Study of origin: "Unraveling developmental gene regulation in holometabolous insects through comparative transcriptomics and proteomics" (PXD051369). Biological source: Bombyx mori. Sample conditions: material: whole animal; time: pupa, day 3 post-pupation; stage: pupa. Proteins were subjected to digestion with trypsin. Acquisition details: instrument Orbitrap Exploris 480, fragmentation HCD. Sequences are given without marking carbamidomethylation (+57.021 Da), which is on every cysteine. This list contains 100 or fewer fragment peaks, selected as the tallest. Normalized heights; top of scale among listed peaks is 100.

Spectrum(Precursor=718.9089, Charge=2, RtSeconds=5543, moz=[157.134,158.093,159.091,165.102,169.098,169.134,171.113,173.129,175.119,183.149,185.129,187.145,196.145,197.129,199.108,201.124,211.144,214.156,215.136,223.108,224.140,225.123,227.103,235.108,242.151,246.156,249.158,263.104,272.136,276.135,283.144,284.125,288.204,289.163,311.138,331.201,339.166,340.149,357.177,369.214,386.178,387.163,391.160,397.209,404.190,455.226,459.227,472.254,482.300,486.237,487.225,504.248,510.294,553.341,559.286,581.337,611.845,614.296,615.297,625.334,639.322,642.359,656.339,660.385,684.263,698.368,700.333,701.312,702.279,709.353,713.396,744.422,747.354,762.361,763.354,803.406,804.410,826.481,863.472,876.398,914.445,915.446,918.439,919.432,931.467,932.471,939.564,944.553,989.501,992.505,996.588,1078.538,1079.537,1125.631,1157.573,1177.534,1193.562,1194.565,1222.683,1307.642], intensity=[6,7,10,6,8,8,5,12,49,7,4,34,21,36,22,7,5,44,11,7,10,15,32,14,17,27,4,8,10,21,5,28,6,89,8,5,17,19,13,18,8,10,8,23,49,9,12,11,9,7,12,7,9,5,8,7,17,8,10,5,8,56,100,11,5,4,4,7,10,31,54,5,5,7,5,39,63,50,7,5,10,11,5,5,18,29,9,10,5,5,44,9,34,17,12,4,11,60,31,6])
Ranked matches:
- TLPEGLLAPEQIR 99%
Elemental formula: C64H109N17O20
Error: -0.2 ppm
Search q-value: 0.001
Protein: Pre-mRNA-processing factor 19 (A0A8R1WH92)
Residues: 226-238
Neutral mass: 1435.803 Da
Residues whose order the peaks leave open: T1-L2, P9-Q11
Identified fragments: 175.119 -> y1, 288.204 -> y2, 642.359 -> y5, 713.396 -> y6, 826.481 -> y7, 939.564 -> y8, 996.588 -> y9, 1125.631 -> y10, 1222.683 -> y11, 611.845 -> y11(2+), 215.136 -> b2, 158.093 -> y1-17, 625.334 -> y5-17, 197.129 -> b2-18, 187.145 -> a2, 284.125 -> int. PEG, 397.209 -> int. LPEG, 510.294 -> int. PEGLL
Likely also present: QLDFQFPSPEAR/2 at m/z 717.86, with 242.151 -> b2, 246.156 -> y2, 357.177 -> b3, 472.254 -> y4, 504.248 -> b4, 559.286 -> y5, 656.339 -> y6, 803.406 -> y7, 931.467 -> y8, 1078.538 -> y9, 1193.562 -> y10